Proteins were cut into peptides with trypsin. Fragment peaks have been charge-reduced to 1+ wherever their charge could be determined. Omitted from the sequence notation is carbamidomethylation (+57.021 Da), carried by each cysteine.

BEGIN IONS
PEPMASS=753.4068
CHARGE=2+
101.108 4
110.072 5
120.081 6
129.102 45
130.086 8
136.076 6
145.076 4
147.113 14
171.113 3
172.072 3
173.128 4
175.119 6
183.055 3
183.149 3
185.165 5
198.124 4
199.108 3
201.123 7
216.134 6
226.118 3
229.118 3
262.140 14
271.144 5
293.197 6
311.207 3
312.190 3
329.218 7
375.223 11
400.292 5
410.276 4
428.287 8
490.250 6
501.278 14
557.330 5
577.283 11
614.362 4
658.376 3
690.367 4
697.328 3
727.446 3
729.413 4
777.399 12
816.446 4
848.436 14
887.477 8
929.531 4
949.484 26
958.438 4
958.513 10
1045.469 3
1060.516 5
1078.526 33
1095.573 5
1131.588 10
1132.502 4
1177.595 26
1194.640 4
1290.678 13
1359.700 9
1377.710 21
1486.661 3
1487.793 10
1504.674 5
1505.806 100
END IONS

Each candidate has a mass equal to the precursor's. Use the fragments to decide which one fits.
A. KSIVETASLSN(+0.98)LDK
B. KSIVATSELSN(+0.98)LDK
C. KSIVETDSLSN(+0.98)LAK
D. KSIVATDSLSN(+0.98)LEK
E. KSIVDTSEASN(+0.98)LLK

The answer is KSIVETASLSN(+0.98)LDK, option A. The number of matched b and y ions is 23 for A, 17 for B, 13 for C, 9 for D and 9 for E.

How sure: high, 99%
Matched peaks: precursor 1505.806 | y1-H2O 129.102 | y10 1078.526 | y11 1177.595 | y9 949.484 | y13 1377.710 | y1 147.113 | y8 848.436 | y2 262.140 | y12 1290.678 | y7 777.399 | y3 375.223 | y5 577.283 | b11 1131.588 | b13 1359.700 | y1-NH3 130.086 | b4 428.287 | b3 329.218 | internal SI 201.123 | b2 216.134 | y4 490.250 | a4 400.292 | b5 557.330 | y10-H2O 1060.516 | internal SI-CO 173.128 | y6 690.367 | b2-H2O 198.124 | b7 729.413 | b4-H2O 410.276 | b9 929.531 | b8 816.446 | a1 101.108 | internal VE 229.118 | b3-H2O 311.207 | b3-NH3 312.190 | b6 658.376 | b2-NH3 199.108